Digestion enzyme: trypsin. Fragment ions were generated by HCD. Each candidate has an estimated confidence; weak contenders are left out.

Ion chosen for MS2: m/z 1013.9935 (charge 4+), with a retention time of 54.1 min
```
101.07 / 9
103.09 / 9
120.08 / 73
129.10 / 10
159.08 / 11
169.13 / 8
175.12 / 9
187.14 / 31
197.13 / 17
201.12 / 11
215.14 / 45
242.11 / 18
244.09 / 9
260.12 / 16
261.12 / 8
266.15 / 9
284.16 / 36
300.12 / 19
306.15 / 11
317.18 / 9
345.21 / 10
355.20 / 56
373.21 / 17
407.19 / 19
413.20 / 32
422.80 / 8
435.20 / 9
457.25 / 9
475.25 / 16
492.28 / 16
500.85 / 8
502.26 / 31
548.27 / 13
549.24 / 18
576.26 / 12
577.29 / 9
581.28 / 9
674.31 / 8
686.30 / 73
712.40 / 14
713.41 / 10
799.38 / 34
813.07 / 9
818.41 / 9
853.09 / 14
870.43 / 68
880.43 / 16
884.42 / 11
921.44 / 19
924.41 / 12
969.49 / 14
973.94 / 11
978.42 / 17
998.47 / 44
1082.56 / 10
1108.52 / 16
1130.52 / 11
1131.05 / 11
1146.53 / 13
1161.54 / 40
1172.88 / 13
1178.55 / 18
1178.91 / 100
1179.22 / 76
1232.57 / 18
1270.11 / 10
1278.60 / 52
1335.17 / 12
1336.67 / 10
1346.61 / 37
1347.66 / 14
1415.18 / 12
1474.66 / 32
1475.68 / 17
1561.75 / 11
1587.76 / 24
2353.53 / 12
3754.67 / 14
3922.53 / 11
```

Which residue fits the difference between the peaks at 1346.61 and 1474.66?
Gap 128.05: glutamine (Q), residue mass 128.06.

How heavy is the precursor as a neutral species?
Neutral mass = 4 × (m/z − 1.00728) = 4051.945 Da.

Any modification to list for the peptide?
Affirmative: carbamidomethylation on C12.

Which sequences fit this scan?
{"LTSAFPDSLYEC(+57.02)LPAKGTGSAEAVLQNAYQAIHNEMR": 0.99}

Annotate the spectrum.
686.30 y5 | 120.08 imm(F) | 870.43 y7 | 355.20 b4-H2O | 1278.60 y24^2+ | 215.14 b2 | 998.47 y8 | 1161.54 y9 | 1346.61 y11 | 284.16 b3-H2O | 799.38 y6 | 413.20 PDSL internal | 1474.66 y12 | 187.14 a2 | 502.26 b5-H2O | 1587.76 y13 | 300.12 PDS internal | 407.19 TSAF internal | 1178.55 y32^3+ | 242.11 TSA-H2O internal | 549.24 y4 | 1232.57 y10 | 373.21 b4 | 197.13 b2-H2O | 260.12 TSA internal | 1335.17 y25^2+ | 1415.18 y26^2+ | 576.26 PDSLY internal | 1130.52 y21^2+ | 159.08 SA internal | 201.12 SL internal | 345.21 a4 | 1270.11 y24-NH3^2+ | 581.28 y9^2+ | 175.12 y1 | 435.20 y3 | 101.07 imm(Q) | 244.09 NE internal

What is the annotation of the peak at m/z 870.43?
The annotation at m/z 870.43 is y7, which stands for the last 7 residues (AIHNEMR), charge 1+.

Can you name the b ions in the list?
b2 and b4.